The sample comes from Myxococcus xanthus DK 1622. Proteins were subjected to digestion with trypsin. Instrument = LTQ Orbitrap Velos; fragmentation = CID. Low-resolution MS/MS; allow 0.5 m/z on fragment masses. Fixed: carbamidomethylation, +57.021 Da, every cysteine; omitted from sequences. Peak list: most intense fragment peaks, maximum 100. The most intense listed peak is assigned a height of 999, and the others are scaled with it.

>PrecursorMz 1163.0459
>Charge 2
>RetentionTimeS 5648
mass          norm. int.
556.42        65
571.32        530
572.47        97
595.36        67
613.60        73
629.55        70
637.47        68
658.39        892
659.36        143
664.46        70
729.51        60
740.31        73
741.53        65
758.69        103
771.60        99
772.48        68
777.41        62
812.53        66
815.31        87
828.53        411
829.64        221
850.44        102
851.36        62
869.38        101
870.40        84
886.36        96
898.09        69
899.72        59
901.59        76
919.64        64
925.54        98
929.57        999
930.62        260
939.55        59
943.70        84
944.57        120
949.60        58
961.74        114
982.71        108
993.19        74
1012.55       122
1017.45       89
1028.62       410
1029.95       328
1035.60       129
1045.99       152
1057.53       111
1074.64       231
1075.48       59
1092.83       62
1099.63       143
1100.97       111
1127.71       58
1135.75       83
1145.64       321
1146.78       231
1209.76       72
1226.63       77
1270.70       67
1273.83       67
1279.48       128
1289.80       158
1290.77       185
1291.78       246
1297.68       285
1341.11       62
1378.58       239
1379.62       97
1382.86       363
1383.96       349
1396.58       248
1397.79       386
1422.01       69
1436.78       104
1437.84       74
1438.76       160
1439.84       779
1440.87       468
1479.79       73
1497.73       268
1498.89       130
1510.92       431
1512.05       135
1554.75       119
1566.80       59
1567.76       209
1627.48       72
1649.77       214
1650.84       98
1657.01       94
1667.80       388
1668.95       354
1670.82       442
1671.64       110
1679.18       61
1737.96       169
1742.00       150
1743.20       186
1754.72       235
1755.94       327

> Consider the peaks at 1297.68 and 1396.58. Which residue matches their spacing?
The interval measures 98.90 and matches valine (V), residue mass 99.07.

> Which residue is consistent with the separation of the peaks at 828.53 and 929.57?
Delta = 101.04; match: threonine (T) (residue mass 101.05).

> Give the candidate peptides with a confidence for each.
1) GYDTFACAGPWAVTGLSPADLR - firm

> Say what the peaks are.
571.32 -> y5, 658.39 -> y6, 771.60 -> y7, 828.53 -> y8, 929.57 -> y9, 1028.62 -> y10, 1099.63 -> y11, 1382.86 -> y13, 1439.84 -> y14, 1510.92 -> y15, 1670.82 -> y16, 1742.00 -> y17, 815.31 -> b7, 886.36 -> b8, 1226.63 -> b11, 1297.68 -> b12, 1396.58 -> b13, 1497.73 -> b14, 1554.75 -> b15, 1667.80 -> b16, 1754.72 -> b17, 1279.48 -> b12-18, 1378.58 -> b13-18, 1479.79 -> b14-18, 1649.77 -> b16-18, 556.42 -> a5, 1012.55 -> a10, 572.47 -> y5 iso1, 659.36 -> y6 iso1, 829.64 -> y8 iso1, 930.62 -> y9 iso1, 1379.62 -> b13-18 iso1, 1383.96 -> y13 iso1, 1440.87 -> y14 iso1, 1498.89 -> b14 iso1, 1512.05 -> y15 iso1, 1650.84 -> b16-18 iso1, 1668.95 -> b16 iso1, 1671.64 -> y16 iso1, 1743.20 -> y17 iso1

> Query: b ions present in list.
b7, b8, b11, b12, b13, b14, b15, b16 and b17.

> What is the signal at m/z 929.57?
m/z 929.57 is due to y9, that is, the last 9 residues (TGLSPADLR), charge 1+.